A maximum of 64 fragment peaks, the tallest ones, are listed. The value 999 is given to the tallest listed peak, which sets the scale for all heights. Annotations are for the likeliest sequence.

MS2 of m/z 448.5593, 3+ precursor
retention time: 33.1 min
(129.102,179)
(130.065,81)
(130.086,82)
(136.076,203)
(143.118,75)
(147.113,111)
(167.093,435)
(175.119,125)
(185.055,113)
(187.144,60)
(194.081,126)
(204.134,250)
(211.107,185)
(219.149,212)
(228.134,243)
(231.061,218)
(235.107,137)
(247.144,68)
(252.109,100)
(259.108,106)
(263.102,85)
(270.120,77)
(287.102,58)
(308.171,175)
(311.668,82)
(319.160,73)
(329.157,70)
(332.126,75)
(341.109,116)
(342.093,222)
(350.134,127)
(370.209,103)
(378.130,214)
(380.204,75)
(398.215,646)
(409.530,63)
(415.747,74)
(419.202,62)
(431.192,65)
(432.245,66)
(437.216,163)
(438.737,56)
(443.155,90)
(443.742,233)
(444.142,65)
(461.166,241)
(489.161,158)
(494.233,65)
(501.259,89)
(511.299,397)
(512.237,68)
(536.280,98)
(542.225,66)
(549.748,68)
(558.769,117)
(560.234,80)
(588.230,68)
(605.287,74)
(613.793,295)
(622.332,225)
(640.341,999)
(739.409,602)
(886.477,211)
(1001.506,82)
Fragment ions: y(1) +K (147.113); y(2) +G (204.134); y(3) +H(+57.02) (398.215); y(4) +I (511.299); y(5) +E (640.341); y(6) +V (739.409); y(6)^2+ (370.209); y(7) +F (886.477); y(7)^2+ (443.742); y(8) +D (1001.506); y(8)^2+ (501.259); y(9)^2+ +D (558.769); b(2) +VQ (228.134); y(1)-18 (129.102); y(1)-17 (130.086); y(3)-18 (380.204); y(5)-18 (622.332); y(5)-18^2+ (311.668); y(10)-18^2+ (613.793); b(2)-17 (211.107); b(5)-17 (588.230); internal FV-28 (219.149); internal DD (231.061); internal DF-28 (235.107); internal FV (247.144); internal H(+57.02)G (252.109); internal DF (263.102); internal IH(+57.02) (308.171); internal DDF (378.130); internal EIH(+57.02)-18 (419.202); internal EIH(+57.02) (437.216); internal EIH(+57.02)G (494.233); internal VEIH(+57.02) (536.280)
Peptide: VQDDFVEIH(+57.02)GK - probable, 90%
Modifications: carbamidomethylation on H9 | Mass error: +3.2 ppm | Matched intensity: 67% | Bonds covered: 9 of 10 | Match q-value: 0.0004 | Measured neutral mass: 1342.656 Da | Order not shown by the fragments: V1-Q2

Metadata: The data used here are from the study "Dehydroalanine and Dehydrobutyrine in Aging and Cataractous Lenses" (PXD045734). Derived from Homo sapiens. Conditions of this sample: material: lens fiber cells; extract: urea-insoluble fraction; lens region: inner nucleus. Proteolytic enzyme: trypsin. Peptides were fragmented with HCD and the spectra were recorded on Q Exactive.